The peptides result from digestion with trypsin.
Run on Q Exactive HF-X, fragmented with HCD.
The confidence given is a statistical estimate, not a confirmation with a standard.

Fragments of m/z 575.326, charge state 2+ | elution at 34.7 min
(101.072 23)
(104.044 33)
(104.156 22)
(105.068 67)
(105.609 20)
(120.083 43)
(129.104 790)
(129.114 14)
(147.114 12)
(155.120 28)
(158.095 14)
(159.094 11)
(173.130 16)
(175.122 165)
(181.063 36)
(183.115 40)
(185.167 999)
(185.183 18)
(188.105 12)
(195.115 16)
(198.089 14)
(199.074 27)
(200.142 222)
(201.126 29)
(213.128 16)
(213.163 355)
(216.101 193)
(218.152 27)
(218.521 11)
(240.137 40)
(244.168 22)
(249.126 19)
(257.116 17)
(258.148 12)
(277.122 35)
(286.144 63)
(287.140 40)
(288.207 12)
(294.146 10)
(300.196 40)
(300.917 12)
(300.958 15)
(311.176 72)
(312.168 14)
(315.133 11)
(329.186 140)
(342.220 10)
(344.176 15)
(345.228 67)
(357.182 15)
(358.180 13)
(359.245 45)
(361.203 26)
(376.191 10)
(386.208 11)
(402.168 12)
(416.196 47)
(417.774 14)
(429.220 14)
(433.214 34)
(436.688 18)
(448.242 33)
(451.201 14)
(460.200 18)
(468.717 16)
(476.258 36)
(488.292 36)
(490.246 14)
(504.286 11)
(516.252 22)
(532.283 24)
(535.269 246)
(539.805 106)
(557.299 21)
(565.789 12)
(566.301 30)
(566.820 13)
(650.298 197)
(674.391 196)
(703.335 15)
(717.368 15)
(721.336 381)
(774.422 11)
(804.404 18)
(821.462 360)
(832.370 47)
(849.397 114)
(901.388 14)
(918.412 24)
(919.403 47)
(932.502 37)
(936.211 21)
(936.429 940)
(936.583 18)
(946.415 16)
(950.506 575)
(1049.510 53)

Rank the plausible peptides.
1. AKEFVSEAIR	0.99

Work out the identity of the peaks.
120.083 is Imm-F, 129.114 is Imm-R, 158.095 is y1-NH3, 175.122 is y1, 183.115 is b2-NH3, 200.142 is b2, 288.207 is y2, 311.176 is b3-H2O, 329.186 is b3, 342.220 is y3-NH3, 358.180 is internal-EFV-H2O, 359.245 is y3, 376.191 is internal-EFV, 476.258 is b4, 488.292 is y4, 504.286 is internal-KEFV, 539.805 is y9++, 674.391 is y6, 821.462 is y7, 932.502 is y8-H2O, 950.506 is y8
Probable co-eluting peptide: VISQADSSWR (2+, m/z 574.80): 213.163 is b2, 300.196 is b3, 361.203 is y2, 535.269 is y4, 650.298 is y5, 721.336 is y6, 849.397 is y7, 936.429 is y8, 1049.510 is y9